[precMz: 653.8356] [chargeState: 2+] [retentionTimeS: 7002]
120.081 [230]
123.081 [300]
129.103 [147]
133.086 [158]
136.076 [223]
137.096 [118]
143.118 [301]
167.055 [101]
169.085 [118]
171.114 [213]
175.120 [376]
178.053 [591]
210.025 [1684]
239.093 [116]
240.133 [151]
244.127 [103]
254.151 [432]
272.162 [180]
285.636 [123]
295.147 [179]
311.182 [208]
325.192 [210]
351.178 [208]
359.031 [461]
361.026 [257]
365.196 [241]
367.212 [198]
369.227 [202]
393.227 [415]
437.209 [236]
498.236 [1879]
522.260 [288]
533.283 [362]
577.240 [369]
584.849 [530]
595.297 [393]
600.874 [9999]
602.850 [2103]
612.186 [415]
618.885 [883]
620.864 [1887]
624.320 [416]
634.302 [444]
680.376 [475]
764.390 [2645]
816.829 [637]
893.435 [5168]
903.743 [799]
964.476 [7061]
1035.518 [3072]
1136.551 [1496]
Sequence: GLTAAEIEEAFR
Match confidence: very high
Competing matches: nothing close
Mods: none
Chemical formula: C57H91N15O20
Precursor error: +0.1 ppm
Explained intensity: 44%
Backbone bonds with an ion: 8 of 11
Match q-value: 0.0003
Protein: Peroxisomal membrane protein PEX14 (CHLRE_10g454025v5, A0A2K3DBE1)
Location: 101-112
Organism: Chlamydomonas reinhardtii
Neutral mass: 1305.657 Da
Stretches of unproven order: G1-L2, I7-E8, A10-F11
Identified fragments:
* 120.08 = imm. F
* 143.12 = a2
* 171.11 = b2
* 175.12 = y1
* 254.15 = b3-H2O
* 272.16 = b3
* 325.19 = b4-H2O
* 393.23 = y3
* 522.26 = y4
* 764.39 = y6
* 893.44 = y7
* 964.48 = y8
* 1035.52 = y9
* 1136.55 = y10

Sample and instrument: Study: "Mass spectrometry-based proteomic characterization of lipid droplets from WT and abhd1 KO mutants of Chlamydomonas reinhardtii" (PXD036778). Sample from Chlamydomonas reinhardtii. Recorded for this sample: material: isolated lipid droplets; treatment: nitrogen starvation; genotype: abhd1-1 knockout. Proteins were subjected to digestion with trypsin. The peptides were measured on Q Exactive HF.